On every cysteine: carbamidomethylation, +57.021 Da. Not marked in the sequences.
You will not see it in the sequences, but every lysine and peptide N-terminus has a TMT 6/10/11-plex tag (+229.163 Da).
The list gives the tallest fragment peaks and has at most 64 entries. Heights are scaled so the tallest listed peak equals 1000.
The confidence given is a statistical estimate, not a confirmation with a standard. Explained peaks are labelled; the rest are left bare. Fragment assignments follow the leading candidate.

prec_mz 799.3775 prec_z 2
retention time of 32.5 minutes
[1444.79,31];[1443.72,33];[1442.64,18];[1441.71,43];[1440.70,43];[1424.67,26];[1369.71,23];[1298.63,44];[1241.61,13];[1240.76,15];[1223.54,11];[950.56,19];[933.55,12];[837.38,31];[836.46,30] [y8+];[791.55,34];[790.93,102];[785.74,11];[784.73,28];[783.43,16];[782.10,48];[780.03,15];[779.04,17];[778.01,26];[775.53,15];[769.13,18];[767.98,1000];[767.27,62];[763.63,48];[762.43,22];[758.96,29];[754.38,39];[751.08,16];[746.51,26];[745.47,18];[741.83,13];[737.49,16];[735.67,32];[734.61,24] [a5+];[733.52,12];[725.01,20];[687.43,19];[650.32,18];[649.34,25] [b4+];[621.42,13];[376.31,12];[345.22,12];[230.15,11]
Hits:
1. AGCMIGNSSCGVR [65%]
2. none of these [35%]
Measured neutral mass: 1596.740 Da

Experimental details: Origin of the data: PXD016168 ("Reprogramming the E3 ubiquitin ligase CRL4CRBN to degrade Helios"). The sample under study is from Homo sapiens. Experimental condition: run type: fraction series; strain: Jurkat; material: cells; health: T-cell acute lymphoblastic leukemia cell line; time: 4 hours; tmt channels: vehicle (DMSO) x3, ALV1 1 µM, ALV2 1 µM; fraction: 17. Enzyme used for proteolysis: trypsin. MS2 spectra: CID, acquired on Orbitrap Fusion Lumos. Fragment masses are of low resolution, good to about 0.5 m/z.